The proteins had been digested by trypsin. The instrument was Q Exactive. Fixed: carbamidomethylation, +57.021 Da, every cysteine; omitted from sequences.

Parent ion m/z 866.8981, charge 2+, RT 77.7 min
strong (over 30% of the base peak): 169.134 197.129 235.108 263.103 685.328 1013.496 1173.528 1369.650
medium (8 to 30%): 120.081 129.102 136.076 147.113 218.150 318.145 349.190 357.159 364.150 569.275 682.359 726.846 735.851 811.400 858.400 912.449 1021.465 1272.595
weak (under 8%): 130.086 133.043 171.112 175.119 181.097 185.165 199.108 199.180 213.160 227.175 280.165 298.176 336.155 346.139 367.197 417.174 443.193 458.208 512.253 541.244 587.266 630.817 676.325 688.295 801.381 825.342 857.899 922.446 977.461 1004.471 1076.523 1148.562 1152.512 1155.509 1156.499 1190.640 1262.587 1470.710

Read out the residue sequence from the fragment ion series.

The precursor ion (m/z 866.8981, charge 2+) has a neutral mass of 1731.782 Da.

y ladder as read from the C-terminus, with water plus a proton (19.018) as the base:
y1 147.113: +128.095 = K
y2 218.150: +71.037 = A
y3 349.190: +131.040 = M
y4 512.253: +163.063 = Y
y5 569.275: +57.022 = G
y6 682.359: +113.084 = L/I
y7 811.400: +129.041 = E
y8 912.449: +101.049 = T
y9 1013.496: +101.047 = T
y10 1173.528: +160.032 = C(+57.02)
y11 1272.595: +99.067 = V
y12 1369.650: +97.055 = P
From the last y ion to the intact peptide (MH+): 363.14 = an unresolved gap

Start at 1.007 (a proton) and follow the b series from the N-terminus:
b2 263.103: +262.096 = a gap that fits D + F, or M + M (order open)
b3 364.150: +101.047 = T

Reading, N- to C-terminus: [262.096 Da]TPVCTTELGYMAK (unresolved stretches are given as masses). Read L as L or I.

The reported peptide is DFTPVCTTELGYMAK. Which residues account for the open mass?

DF accounts for the 262.096 gap (calc. 262.095).
Calculated mass 1731.785 Da; observed 1731.782 Da.

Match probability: 0.99
Identified fragments:
y10 1173.53
a2 235.11
y12 1369.65
y12++ 685.33
b2 263.10
internal-PV-CO 169.13
y9 1013.50
internal-PV 197.13
y8 912.45
y5 569.28
y11 1272.60
b3 364.15
y13++ 735.85
internal-PVC 357.16
y6 682.36
y3 349.19
y2 218.15
y13-H2O++ 726.85
y7 811.40
y1 147.11
Y immonium 136.08
y1-H2O 129.10
F immonium 120.08
precursor-H2O++ isotope 858.40
y4 512.25
y10++ 587.27
b3-H2O 346.14
internal-TPV 298.18
y12-H2O++ 676.33
internal-TPV-H2O 280.17
internal-TPVC 458.21
internal-PVCTTE 688.30
internal-TP-H2O 181.10
internal-TP 199.11
y10-NH3 1156.50
internal-LG 171.11
C(cam) immonium 133.04
y10-H2O 1155.51
b4-H2O 443.19
precursor-H2O++ 857.90
y1-NH3 130.09
a3 336.16